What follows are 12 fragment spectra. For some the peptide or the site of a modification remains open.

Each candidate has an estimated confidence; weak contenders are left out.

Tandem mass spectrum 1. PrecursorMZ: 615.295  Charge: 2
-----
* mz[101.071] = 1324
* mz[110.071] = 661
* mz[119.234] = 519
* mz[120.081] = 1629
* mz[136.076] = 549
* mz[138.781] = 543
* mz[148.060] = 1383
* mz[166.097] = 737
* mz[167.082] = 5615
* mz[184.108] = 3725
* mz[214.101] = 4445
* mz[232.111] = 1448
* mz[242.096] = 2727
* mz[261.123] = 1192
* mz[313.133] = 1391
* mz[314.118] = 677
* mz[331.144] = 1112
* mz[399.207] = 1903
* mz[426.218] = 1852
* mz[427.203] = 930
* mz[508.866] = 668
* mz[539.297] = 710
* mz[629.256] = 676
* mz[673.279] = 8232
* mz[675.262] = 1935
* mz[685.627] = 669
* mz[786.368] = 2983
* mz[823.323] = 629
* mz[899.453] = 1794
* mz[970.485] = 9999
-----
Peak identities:
| m/z | ion |
|---|---|
| 970.485 | y9 |
| 673.279 | y6 |
| 786.368 | y7 |
| 242.096 | b2-H2O |
| 426.218 | b4-H2O |
| 899.453 | y8 |
| 232.111 | a2 |
| 313.133 | b3-H2O |
| 101.071 | a1 |
| 261.123 | internal PY |
| 331.144 | b3 |
| 427.203 | b4-NH3 |
| 539.297 | b5-H2O |
| 314.118 | b3-NH3 |
| 136.076 | imm(Y) |
Peptide matches:
1. QMALLPYVSGE with a sodium ion in place of a proton (+21.982 Da) (unlocalised) (0.40)

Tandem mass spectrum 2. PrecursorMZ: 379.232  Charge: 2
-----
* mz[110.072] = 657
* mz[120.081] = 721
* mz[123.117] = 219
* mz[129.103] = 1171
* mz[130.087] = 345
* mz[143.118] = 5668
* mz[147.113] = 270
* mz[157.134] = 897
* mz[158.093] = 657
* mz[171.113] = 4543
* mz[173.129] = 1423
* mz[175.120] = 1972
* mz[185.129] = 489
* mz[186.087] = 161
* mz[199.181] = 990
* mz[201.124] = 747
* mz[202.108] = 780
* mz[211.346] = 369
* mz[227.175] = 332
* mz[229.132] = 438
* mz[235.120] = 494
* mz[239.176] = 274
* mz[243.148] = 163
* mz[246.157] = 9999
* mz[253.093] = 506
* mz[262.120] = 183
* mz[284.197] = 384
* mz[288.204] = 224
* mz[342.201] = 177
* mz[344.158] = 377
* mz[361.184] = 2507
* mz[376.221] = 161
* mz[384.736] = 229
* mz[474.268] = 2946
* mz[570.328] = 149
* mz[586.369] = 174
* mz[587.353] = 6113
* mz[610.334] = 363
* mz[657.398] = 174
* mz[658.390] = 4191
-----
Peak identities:
| m/z | ion |
|---|---|
| 246.157 | y2 |
| 587.353 | y5 |
| 143.118 | a2 |
| 171.113 | b2 |
| 658.390 | y6 |
| 474.268 | y4 |
| 361.184 | y3 |
| 175.120 | y1 |
| 199.181 | internal LL-CO |
| 157.134 | internal AL-CO |
| 158.093 | y1-NH3 |
| 185.129 | internal AL |
| 229.132 | y2-NH3 |
| 284.197 | b3 |
| 344.158 | y3-NH3 |
| 227.175 | internal LL |
| 342.201 | internal LLN[Deamidated] |
| 570.328 | y5-NH3 |
Peptide matches:
1. VALLN[Deamidated]AR (0.99)

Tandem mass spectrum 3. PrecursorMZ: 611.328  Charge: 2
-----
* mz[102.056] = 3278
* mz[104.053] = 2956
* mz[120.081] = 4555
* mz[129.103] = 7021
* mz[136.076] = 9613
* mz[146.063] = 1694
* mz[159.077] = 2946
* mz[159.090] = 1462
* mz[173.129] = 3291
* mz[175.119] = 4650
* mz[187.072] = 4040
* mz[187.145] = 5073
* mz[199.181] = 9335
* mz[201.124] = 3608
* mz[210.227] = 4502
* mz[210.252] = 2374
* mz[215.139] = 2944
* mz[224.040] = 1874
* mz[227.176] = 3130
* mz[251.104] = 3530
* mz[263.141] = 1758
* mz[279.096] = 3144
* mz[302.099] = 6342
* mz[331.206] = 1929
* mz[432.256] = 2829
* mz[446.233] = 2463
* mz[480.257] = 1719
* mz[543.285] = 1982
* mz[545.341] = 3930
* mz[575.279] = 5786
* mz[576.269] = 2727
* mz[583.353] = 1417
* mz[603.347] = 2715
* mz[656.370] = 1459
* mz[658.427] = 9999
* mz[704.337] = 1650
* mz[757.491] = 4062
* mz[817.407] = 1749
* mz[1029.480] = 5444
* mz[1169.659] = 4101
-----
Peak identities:
| m/z | ion |
|---|---|
| 658.427 | y6 |
| 136.076 | imm(Y) |
| 302.099 | b3 |
| 175.119 | y1 |
| 757.491 | y7 |
| 187.072 | b2 |
| 545.341 | y5 |
| 159.077 | a2 |
| 432.256 | y4 |
| 331.206 | y3 |
Peptide matches:
1. DADYVLITVGR (0.99)

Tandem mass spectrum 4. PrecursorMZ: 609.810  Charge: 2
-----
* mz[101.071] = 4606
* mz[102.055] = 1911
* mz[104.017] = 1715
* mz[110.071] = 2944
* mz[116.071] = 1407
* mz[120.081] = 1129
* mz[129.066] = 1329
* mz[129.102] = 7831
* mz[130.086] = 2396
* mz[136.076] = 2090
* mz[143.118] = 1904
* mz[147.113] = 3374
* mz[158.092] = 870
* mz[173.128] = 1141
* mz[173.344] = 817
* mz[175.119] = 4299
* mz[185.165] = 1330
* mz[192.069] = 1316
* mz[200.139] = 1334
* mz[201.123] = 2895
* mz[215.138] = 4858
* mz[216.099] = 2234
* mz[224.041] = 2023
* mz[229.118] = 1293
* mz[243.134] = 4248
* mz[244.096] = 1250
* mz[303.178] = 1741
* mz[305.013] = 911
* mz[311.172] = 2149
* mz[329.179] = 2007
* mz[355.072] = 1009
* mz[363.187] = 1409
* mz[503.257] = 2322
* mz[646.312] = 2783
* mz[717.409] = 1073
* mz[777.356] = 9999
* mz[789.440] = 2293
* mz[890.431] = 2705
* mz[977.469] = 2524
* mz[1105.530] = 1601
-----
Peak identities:
| m/z | ion |
|---|---|
| 777.356 | y6 |
| 101.071 | imm(Q) |
| 175.119 | y1 |
| 201.123 | b2 |
| 646.312 | y5 |
| 890.431 | y7 |
| 503.257 | y4 |
| 311.172 | b3-H2O |
| 329.179 | b3 |
| 102.055 | imm(E) |
| 303.178 | y2 |
| 1105.530 | y9 |
| 173.128 | a2 |
| 158.092 | y1-NH3 |
Peptide matches:
1. ISQLME[Methyl]AEQR (0.90)

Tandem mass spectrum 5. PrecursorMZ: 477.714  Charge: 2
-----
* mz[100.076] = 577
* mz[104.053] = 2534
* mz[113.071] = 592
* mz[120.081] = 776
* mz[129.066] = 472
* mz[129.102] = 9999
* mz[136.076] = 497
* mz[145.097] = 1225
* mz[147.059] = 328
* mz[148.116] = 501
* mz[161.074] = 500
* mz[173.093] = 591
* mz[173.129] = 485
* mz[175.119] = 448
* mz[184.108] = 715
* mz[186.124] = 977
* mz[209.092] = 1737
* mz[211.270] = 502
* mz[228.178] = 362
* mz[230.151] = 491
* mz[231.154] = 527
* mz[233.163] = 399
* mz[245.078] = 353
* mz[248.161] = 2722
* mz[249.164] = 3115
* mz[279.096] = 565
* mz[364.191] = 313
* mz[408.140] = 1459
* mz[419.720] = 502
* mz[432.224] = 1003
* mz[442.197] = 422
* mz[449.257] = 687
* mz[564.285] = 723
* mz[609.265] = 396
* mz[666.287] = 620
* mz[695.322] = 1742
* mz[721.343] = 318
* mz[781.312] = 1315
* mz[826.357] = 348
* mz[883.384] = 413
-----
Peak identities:
| m/z | ion |
|---|---|
| 129.102 | y1-H2O |
| 104.053 | imm(M) |
| 695.322 | y5 |
| 432.224 | y3-NH3 |
| 564.285 | y4 |
| 449.257 | y3 |
| 129.066 | b2 |
| 442.197 | y7 2+ |
| 883.384 | y7 |
| 826.357 | y6 |
Peptide matches:
1. AGMMDC[+71.0371]KK (0.90)

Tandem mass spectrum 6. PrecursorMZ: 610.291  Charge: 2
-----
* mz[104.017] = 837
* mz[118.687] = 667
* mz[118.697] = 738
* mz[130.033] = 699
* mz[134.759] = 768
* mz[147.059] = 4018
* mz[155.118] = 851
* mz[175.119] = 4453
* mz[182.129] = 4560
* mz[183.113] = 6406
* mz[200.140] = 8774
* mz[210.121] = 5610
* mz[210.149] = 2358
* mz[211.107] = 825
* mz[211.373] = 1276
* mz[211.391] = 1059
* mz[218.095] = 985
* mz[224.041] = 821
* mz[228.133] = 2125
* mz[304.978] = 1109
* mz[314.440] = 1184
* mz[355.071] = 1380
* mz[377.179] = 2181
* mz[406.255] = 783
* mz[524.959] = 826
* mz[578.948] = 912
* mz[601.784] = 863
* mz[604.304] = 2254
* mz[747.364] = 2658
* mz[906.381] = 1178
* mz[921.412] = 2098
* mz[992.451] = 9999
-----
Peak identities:
| m/z | ion |
|---|---|
| 992.451 | y8 |
| 200.140 | a2 |
| 210.121 | b2-H2O |
| 175.119 | y1 |
| 747.364 | y6 |
| 604.304 | y5 |
| 377.179 | y3 |
| 228.133 | b2 |
| 921.412 | y7 |
| 601.784 | prec-NH3 2+ |
| 211.107 | b2-NH3 |
Peptide matches:
1. QVAC[+71.0371]E[+14.0157]NISDR (0.40)

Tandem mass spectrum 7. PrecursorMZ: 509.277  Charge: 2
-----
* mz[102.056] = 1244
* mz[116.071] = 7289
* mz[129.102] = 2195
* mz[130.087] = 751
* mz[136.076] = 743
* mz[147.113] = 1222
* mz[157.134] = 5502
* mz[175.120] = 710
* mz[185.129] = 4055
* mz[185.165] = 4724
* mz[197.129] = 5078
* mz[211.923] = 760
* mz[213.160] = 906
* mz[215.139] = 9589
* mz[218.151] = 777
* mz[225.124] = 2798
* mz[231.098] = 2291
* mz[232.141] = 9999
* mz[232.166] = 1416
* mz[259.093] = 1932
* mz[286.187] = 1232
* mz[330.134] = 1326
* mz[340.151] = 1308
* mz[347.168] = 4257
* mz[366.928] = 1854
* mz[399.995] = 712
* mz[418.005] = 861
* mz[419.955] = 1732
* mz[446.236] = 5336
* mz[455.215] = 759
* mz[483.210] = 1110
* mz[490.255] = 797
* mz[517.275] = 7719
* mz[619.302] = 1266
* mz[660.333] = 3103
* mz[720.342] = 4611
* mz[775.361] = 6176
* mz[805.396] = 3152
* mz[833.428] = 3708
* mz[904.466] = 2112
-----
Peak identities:
| m/z | ion |
|---|---|
| 157.134 | a2 |
| 720.342 | y6 |
| 185.129 | b2 |
| 833.428 | y7 |
| 129.102 | y1-H2O |
| 904.466 | y8 |
| 619.302 | y5 |
| 102.056 | imm(E) |
| 147.113 | y1 |
| 490.255 | y4 |
| 218.151 | y2 |
| 130.087 | y1-NH3 |
Peptide matches:
1. LAITEEE[Methyl]AK (0.40)
2. LAITEE[Methyl]EAK (0.40)
The site of the modification is ambiguous.

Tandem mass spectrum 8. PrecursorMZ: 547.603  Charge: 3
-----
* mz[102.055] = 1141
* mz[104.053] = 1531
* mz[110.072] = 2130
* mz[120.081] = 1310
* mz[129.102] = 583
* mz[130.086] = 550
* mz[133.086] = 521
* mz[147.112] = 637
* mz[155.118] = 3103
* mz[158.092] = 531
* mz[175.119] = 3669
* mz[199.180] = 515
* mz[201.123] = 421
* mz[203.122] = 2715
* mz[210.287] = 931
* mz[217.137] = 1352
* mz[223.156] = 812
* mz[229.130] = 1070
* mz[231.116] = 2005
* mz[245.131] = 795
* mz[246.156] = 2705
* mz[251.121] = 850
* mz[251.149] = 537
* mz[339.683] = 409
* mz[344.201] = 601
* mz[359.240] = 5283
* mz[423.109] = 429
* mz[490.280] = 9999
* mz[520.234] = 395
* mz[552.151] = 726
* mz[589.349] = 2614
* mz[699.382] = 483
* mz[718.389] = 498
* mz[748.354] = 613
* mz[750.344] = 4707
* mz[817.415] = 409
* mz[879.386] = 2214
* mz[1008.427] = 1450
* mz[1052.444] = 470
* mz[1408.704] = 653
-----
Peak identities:
| m/z | ion |
|---|---|
| 490.280 | y4 |
| 359.240 | y3 |
| 175.119 | y1 |
| 203.122 | a2 |
| 246.156 | y2 |
| 589.349 | y5 |
| 231.116 | b2 |
| 104.053 | imm(M) |
| 217.137 | internal MI-CO |
| 102.055 | imm(E) |
| 229.130 | y2-NH3 |
| 245.131 | internal MI |
| 344.201 | b3 |
| 158.092 | y1-NH3 |
| 718.389 | y6 |
| 1052.444 | b9 |
Peptide matches:
1. VMIIPTDEEVMIAR, carrying an aluminium ion in place of three protons (+23.958 Da) at an undetermined site (0.90)

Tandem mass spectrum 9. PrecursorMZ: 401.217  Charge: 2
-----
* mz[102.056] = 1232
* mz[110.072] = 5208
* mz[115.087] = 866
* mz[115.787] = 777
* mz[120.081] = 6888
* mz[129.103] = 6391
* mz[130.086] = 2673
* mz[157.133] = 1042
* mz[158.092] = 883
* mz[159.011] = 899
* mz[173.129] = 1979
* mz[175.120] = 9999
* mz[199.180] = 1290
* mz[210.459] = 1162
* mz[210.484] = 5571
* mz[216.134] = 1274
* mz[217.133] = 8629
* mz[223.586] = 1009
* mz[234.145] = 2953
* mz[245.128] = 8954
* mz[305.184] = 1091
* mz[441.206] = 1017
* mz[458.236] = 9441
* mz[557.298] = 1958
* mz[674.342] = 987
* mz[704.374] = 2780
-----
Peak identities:
| m/z | ion |
|---|---|
| 175.120 | y1 |
| 458.236 | y4 |
| 245.128 | b2 |
| 217.133 | a2 |
| 120.081 | imm(F) |
| 704.374 | y6 |
| 102.056 | imm(E) |
| 441.206 | y4-NH3 |
| 158.092 | y1-NH3 |
Peptide matches:
1. PFVPGER (0.98)

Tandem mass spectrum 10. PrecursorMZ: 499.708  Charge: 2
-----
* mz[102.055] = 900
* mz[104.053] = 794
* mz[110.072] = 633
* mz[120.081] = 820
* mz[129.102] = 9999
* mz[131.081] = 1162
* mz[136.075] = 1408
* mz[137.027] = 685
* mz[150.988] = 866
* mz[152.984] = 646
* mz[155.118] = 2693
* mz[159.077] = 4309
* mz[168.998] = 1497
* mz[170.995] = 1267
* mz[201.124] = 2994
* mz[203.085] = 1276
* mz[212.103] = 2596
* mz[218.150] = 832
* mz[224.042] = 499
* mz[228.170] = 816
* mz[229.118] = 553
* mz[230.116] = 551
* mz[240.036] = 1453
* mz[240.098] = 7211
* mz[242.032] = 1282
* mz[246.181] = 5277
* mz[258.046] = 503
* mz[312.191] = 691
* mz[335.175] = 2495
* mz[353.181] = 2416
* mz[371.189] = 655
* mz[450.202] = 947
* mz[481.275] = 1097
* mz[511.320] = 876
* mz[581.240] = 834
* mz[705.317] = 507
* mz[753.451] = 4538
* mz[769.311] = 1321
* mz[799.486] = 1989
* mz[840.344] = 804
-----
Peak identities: no assignments
Peptide matches: no peptide assigned

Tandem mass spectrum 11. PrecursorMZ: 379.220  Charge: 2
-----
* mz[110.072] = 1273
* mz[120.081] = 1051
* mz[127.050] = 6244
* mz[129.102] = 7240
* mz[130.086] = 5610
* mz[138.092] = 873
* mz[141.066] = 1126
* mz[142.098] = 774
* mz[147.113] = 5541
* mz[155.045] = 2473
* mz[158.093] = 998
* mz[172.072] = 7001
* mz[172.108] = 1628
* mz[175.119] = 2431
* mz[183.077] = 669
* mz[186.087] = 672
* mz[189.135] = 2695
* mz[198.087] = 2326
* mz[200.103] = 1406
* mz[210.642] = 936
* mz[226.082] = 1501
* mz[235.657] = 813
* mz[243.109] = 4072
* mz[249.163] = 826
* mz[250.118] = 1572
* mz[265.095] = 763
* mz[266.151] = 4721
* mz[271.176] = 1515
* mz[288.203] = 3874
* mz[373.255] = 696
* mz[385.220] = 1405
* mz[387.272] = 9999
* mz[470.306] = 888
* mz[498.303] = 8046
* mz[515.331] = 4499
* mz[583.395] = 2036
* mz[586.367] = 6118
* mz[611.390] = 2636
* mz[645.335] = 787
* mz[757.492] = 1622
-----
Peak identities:
| m/z | ion |
|---|---|
| 387.272 | y3 |
| 498.303 | y4-NH3 |
| 172.072 | b2 |
| 586.367 | y5 |
| 515.331 | y4 |
| 243.109 | b3 |
| 288.203 | y2 |
| 189.135 | y1 |
| 155.045 | b2-NH3 |
| 172.108 | y1-NH3 |
| 271.176 | y2-NH3 |
| 226.082 | b3-NH3 |
| 200.103 | internal AQ |
| 158.093 | internal NA-CO |
| 186.087 | internal NA |
Peptide matches:
1. GNAQVVR[Methyl] (0.90)

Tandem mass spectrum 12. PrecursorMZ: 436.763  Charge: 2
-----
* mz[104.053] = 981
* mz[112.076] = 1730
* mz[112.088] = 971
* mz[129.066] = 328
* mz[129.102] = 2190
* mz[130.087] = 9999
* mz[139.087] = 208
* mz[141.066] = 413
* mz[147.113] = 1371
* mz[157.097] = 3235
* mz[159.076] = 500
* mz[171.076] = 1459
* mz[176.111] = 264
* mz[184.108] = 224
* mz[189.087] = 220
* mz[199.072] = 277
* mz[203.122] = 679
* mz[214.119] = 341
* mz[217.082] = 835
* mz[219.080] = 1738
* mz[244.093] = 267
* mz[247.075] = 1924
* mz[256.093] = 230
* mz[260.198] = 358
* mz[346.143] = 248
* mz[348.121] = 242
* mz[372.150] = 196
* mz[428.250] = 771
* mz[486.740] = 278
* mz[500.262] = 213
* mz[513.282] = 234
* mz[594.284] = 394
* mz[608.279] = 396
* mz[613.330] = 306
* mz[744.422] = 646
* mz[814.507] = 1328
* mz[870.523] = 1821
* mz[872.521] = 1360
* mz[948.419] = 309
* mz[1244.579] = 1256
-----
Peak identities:
| m/z | ion |
|---|---|
| 130.087 | y1-NH3 |
| 129.102 | y1-H2O |
| 147.113 | y1 |
| 872.521 | prec |
| 428.250 | prec-NH3 2+ |
| 744.422 | y6 |
| 260.198 | y2 |
| 613.330 | b5 |
| 500.262 | y4-NH3 |
| 372.150 | internal NQE |
Peptide matches:
1. KINQELK (0.30)
2. NEKQIIK (0.15)
3. KNEQLLK (0.10)
Different peptides fit this precursor.

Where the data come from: Sample origin: Bacillus subtilis subsp. subtilis str. 168. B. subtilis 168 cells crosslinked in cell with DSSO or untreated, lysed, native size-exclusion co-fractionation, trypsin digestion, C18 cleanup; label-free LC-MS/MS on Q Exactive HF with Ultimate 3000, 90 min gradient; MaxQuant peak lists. Proteins were subjected to digestion with trypsin.